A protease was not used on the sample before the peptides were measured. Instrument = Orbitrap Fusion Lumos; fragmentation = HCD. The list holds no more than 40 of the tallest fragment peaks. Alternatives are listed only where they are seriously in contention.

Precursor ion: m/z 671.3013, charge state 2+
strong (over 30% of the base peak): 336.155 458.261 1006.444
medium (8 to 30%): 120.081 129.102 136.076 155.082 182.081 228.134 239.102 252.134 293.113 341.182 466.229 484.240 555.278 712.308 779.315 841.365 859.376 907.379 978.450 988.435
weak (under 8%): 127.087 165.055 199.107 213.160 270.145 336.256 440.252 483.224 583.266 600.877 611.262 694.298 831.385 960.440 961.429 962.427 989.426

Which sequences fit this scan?
VQMDHTFFPGY (high, 98%)

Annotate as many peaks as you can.
182.081 y1; 239.102 y2; 336.155 y3; 483.224 y4; 228.134 b2; 611.262 b5; 712.308 b6; 859.376 b7; 1006.444 b8; 694.298 b6-H2O; 841.365 b7-H2O; 988.435 b8-H2O; 989.426 b8-NH3; 583.266 a5; 831.385 a7; 978.450 a8; 127.087 int(PG-CO); 155.082 int(PG); 120.081 immonium F; 136.076 immonium Y